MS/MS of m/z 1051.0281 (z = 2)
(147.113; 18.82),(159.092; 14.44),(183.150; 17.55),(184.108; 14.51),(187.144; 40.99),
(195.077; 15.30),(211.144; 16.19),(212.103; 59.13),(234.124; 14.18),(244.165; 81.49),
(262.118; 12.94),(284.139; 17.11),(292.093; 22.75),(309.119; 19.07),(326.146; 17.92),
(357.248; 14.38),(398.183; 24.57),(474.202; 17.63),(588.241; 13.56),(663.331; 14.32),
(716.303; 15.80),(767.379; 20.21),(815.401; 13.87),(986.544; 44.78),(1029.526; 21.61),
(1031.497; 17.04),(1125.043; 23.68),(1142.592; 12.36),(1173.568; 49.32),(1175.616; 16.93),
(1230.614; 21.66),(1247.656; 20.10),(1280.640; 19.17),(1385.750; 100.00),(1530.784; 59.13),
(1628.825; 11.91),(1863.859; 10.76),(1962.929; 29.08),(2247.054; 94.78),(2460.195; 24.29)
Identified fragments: 147.113 (y1) | 184.108 (a2) | 195.077 (b2-NH3) | 212.103 (b2) | 244.165 (y2) | 309.119 (b3-NH3) | 326.146 (b3) | 357.248 (y3) | 474.202 (int(PNFD)) | 588.241 (b5) | 716.303 (b6) | 767.379 (int(PLFFFD)) | 1175.616 (y9) | 1385.750 (y11) | 1628.825 (y13)
Match: NPNFDQPLFFFDVYLPK, confident, 99%
Modifications: none; Chemical formula: C104H141N21O26; Calculated mass: 2100.0357 Da; Share of listed intensity explained: 40%; Backbone bonds with an ion: 9 of 16; Precursor neutral mass: 2100.042 Da; Order not shown by the fragments: N1-P2, P7-L8, F9-Y14

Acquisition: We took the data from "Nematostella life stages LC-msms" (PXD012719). The sample originates from Nematostella vectensis. Protease: trypsin. Instrument of acquisition: Q Exactive. The software merged each recognised isotope cluster into one peak at charge 1.